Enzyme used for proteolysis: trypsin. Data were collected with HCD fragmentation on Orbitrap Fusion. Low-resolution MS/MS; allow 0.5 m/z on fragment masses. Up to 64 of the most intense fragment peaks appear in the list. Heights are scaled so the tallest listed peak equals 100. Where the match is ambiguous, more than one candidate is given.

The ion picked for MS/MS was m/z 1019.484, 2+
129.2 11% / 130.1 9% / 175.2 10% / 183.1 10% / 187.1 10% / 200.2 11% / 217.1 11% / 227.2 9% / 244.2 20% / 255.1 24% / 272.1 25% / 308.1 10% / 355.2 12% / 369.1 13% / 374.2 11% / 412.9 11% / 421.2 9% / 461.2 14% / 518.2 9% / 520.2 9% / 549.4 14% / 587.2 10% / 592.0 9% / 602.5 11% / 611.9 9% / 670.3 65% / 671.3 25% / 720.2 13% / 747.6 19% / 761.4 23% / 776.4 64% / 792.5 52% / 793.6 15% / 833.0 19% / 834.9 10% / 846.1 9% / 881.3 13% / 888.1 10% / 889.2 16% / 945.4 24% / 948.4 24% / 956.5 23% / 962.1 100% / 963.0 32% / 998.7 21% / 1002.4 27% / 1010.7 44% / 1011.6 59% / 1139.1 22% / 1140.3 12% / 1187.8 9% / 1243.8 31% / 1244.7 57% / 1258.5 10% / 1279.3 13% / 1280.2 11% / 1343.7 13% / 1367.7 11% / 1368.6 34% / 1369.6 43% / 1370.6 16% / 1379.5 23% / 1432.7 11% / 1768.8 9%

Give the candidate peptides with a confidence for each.
1. DFTRAELQEYDGVQNPR, probability 99%

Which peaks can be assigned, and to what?
y16(2+)	962.1
y6	670.3
precursor-18(2+)	1010.7
b11	1368.6
y6 M+1	671.3
y2	272.1
y2-17	255.1
y8	948.4
b6	720.2
y3-17	369.1
y1	175.2
b4	520.2